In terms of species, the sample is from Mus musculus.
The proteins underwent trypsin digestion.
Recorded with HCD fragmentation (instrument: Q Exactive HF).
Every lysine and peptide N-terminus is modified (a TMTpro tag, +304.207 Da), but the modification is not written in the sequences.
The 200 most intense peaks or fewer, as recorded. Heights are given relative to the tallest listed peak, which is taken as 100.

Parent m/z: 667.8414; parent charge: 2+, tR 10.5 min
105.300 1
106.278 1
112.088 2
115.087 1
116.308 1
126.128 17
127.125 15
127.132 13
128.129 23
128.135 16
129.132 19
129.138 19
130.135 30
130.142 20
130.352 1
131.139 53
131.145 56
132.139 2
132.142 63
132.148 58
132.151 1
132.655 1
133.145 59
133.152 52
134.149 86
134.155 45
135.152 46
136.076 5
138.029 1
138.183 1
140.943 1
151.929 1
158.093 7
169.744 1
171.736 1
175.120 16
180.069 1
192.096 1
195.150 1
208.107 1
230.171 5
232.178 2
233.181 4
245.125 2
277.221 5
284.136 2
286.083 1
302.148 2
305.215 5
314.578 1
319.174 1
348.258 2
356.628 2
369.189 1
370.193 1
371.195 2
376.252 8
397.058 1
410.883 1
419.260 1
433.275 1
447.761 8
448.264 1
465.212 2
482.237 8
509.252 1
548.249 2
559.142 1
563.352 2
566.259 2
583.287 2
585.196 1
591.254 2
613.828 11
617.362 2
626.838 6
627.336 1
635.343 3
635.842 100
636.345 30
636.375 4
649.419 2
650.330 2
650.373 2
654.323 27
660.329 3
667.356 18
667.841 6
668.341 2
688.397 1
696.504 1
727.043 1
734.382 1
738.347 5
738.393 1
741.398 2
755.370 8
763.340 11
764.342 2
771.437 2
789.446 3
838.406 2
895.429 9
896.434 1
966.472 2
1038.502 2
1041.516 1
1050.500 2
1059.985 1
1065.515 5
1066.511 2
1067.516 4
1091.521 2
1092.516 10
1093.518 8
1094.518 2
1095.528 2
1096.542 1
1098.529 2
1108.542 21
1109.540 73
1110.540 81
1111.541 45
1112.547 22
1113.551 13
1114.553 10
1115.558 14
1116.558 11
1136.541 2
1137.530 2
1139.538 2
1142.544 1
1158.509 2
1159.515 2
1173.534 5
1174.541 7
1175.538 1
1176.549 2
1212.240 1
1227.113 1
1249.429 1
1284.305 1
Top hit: AGM[+15.9949]TATYGSR (prob. 0.99)
Precursor error: +4.6 ppm
Observed mass: 1333.668 Da
Peak identities:
ion	m/z
immonium R-NH3	112.09
reporter ion	126.13
reporter ion	127.13
reporter ion	127.13
reporter ion	128.13
reporter ion	128.14
reporter ion	129.13
reporter ion	129.14
reporter ion	130.14
reporter ion	130.14
reporter ion	131.14
reporter ion	131.15
reporter ion	132.14
reporter ion	132.14
reporter ion	132.15
reporter ion	132.15
reporter ion	133.15
reporter ion	133.15
reporter ion	134.15
reporter ion	134.16
reporter ion	135.15
immonium Y	136.08
y1-NH3	158.09
y1	175.12
y2-NH3	245.13
y3-NH3	302.15
whole tag	305.22
y3	319.17
a1	348.26
b1	376.25
b2	433.28
y4-NH3	465.21
y4	482.24
y5-NH3	566.26
y5	583.29
b4-CH4SO	617.36
p-CH4SO++	635.84
p-CH4SO++ iso1	636.35
y6	654.32
p++	667.84
p++ iso1	668.34
b5-CH4SO	688.40
b5-H2O	734.38
y7-NH3	738.35
y7	755.37
b6-CH4SO	789.45
y8-CH4SO	838.41
y9-CH4SO	895.43
y9-CH4SO iso1	896.43
b9-H2O	1142.54